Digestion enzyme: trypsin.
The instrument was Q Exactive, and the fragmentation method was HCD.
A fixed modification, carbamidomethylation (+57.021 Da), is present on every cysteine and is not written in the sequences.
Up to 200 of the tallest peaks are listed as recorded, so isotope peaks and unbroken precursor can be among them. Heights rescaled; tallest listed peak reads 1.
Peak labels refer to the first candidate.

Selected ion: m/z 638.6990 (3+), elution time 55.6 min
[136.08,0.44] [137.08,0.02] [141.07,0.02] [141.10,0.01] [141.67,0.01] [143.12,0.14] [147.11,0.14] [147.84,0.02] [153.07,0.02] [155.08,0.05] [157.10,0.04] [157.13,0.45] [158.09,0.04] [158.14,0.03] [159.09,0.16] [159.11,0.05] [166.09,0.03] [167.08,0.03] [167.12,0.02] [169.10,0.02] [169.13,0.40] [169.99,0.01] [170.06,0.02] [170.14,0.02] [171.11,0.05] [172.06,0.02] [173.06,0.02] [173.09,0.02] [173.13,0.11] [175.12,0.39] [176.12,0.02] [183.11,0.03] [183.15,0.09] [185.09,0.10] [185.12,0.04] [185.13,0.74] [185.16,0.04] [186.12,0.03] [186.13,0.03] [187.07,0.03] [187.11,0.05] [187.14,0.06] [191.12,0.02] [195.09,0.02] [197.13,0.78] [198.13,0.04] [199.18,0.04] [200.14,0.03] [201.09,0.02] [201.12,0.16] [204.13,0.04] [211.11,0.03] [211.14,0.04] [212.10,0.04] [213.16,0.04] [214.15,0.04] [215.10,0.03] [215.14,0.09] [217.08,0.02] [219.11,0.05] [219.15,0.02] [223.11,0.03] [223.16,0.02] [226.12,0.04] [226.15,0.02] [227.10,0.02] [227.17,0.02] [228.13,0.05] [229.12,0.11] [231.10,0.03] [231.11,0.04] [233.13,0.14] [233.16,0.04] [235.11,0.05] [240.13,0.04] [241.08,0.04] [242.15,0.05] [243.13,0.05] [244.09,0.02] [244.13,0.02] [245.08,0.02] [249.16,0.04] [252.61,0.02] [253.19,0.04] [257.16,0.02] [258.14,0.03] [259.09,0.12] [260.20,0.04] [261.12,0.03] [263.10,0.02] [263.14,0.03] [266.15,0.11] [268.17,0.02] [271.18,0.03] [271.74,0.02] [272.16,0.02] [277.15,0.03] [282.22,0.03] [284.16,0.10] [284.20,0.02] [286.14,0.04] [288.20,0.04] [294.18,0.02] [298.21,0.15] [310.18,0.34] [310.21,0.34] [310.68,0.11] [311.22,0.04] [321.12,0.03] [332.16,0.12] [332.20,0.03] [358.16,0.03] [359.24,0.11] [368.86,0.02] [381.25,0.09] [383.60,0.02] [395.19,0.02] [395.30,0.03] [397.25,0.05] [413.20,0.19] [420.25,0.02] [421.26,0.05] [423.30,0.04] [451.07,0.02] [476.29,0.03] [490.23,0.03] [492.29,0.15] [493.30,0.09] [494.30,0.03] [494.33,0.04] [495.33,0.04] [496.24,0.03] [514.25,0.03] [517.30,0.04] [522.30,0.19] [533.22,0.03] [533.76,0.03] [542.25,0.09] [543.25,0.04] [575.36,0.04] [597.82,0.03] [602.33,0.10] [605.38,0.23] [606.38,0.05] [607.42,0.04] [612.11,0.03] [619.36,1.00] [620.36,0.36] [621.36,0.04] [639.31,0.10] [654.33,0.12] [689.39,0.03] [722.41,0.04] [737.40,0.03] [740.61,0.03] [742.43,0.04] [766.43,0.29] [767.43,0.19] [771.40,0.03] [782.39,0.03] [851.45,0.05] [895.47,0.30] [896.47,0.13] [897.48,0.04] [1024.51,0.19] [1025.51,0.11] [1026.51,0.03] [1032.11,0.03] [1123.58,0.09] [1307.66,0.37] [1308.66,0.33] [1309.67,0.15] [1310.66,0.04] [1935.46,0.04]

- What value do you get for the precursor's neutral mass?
  With 1.00728 as the proton mass, (m/z − 1.00728) × 3 = 1913.075 Da.

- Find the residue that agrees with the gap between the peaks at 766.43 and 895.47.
  Spacing 129.04 -> glutamate (E), residue mass 129.04.

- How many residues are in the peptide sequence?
  Length: 17 residues.

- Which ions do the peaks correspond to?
    175.12 y1 +R
  288.20 y2 +I
  359.24 y3 +A
  522.30 y4 +Y
  619.36 y5 +P
  310.18 y5++
  766.43 y6 +F
  895.47 y7 +E
  1024.51 y8 +E
  1123.58 y9 +V
  1307.66 y11 +PS
  654.33 y11++
  185.13 b2 +AL
  298.21 b3 +L
  494.33 b5 +PV
  607.42 b6 +L
  158.09 y1-NH3
  271.18 y2-NH3
  602.33 y5-NH3
  167.12 b2-H2O
  157.13 a2
  157.10 PS-CO internal
  159.11 SV-CO internal
  167.08 PS-H2O internal
  169.10 SV-H2O internal
  169.13 PV-CO internal
  183.15 LP-CO internal
  185.09 PS internal
  185.16 VL-CO internal
  187.11 SV internal
  197.13 PV internal
  199.18 LL-CO internal
  201.12 VE-CO internal
  211.11 VE-H2O internal
  211.14 LP internal
  213.16 VL internal
  227.17 LL internal
  229.12 VE internal
  231.10 EE-CO internal
  233.13 PY-CO internal
  235.11 YA internal
  241.08 EE-H2O internal
  259.09 EE internal
  261.12 PY internal
  266.15 PSV-H2O internal
  284.16 PSV internal
  310.21 LPV internal
  332.16 PYA internal
  358.16 VEE internal
  397.25 VLPS internal
  413.20 PSVE internal
  423.30 LLPV internal
  494.30 PVLPS internal
  542.25 PSVEE internal
  136.08 immonium Y
  137.08 immonium Y M+1
  158.14 a2 M+1
  170.14 PV-CO internal M+1
  176.12 y1 M+1
  186.13 b2 M+1
  198.13 PV internal M+1
  310.68 y5++ M+1
  311.22 LPV internal M+1
  543.25 PSVEE internal M+1
  620.36 y5 M+1
  621.36 y5 M+2
  767.43 y6 M+1
  896.47 y7 M+1
  897.48 y7 M+2
  1025.51 y8 M+1
  1308.66 y11 M+1
  1309.67 y11 M+2

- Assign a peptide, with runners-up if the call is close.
  ALLPVLPSVEEFPYAIR (99%)

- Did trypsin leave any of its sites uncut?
  Zero.

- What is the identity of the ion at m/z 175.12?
  That peak, m/z 175.12, is y1: the last residue (R), charge 1+.

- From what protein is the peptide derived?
  Polyribonucleotide nucleotidyltransferase (pnp, A0A317G0C1, Butyrivibrio fibrisolvens), residues 410 to 426.

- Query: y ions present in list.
  y1, y2, y3, y4, y5, y6, y7, y8, y9 and y11.